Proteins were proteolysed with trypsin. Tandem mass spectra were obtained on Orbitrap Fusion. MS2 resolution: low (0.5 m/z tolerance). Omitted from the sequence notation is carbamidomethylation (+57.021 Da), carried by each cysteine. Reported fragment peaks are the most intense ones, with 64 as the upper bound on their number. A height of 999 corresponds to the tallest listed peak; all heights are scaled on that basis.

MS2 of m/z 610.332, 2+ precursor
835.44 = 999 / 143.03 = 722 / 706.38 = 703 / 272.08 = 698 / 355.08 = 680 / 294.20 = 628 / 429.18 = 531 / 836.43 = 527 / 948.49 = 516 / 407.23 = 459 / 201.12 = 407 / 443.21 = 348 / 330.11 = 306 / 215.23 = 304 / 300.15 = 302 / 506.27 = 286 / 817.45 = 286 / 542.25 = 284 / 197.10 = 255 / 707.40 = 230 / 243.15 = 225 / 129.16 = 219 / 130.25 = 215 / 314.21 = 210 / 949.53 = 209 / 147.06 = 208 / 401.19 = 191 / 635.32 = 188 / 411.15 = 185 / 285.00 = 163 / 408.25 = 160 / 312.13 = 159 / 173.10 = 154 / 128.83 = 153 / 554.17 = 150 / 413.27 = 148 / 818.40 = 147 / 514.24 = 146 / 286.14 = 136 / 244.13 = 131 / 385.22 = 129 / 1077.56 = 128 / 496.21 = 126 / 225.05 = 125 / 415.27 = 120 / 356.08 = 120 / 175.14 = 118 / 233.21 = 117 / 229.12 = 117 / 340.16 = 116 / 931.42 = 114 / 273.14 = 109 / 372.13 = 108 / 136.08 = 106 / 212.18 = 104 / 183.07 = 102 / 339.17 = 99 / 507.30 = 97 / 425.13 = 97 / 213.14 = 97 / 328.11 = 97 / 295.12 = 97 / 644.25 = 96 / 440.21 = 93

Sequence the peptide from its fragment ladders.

The uncharged mass of the precursor at m/z 610.332 (2+) is 1218.649 Da.

y ladder (C-terminus first), start = water + proton (19.018):
y1 147.06: +128.04 = K/Q
y2 294.20: +147.14 = F
y3 407.23: +113.03 = L/I
y4 506.27: +99.04 = V
y5 635.32: +129.05 = E
y6 706.38: +71.06 = A
y7 835.44: +129.06 = E
y8 948.49: +113.05 = L/I
y9 1077.56: +129.07 = E
Final y -> MH+: 142.10 = possibly A + A

b-ion ladder, read starting at the N-terminus, from a single proton (1.007):
b2 143.03: +142.02 = possibly A + A
b3 272.08: +129.05 = E
b4 385.22: +113.14 = L/I
b5 514.24: +129.02 = E

Sequence with mass gaps: [142.02]ELEAEVLF(K/Q). Mass does not tell L from I, so L stands for either.

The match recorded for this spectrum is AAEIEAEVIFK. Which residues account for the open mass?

142.02 Da is AA, whose residues add up to 142.074.
The peptide's calculated mass is 1218.650 Da.

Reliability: very high
Fragment ions:
835.44 → y7
143.03 → b2
706.38 → y6
272.08 → b3
294.20 → y2
836.43 → y7 isotope
948.49 → y8
407.23 → y3
506.27 → y4
817.45 → y7-H2O
707.40 → y6 isotope
129.16 → y1-H2O
949.53 → y8 isotope
147.06 → y1
635.32 → y5
408.25 → y3 isotope
514.24 → b5
385.22 → b4
1077.56 → y9
496.21 → b5-H2O
507.30 → y4 isotope